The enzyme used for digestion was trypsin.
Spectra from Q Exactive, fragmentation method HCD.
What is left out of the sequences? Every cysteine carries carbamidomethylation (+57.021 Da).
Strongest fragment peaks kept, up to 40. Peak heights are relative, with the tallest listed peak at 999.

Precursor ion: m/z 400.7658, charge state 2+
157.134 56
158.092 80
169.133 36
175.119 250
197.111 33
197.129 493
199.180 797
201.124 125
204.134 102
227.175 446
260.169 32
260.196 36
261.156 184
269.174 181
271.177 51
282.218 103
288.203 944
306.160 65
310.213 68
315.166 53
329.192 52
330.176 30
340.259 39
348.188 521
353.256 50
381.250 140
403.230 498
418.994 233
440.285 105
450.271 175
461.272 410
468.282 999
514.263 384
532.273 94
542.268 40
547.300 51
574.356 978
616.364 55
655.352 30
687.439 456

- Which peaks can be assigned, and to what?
  199.180 [a2] | 201.124 [internal-LS] | 204.134 [y2] | 227.175 [b2] | 261.156 [y3] | 315.166 [internal-LSGG] | 330.176 [y4-H2O] | 340.259 [b3] | 348.188 [y4] | 461.272 [y5] | 574.356 [y6] | 687.439 [y7]

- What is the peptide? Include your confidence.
  ILILSGGK, probability 0.99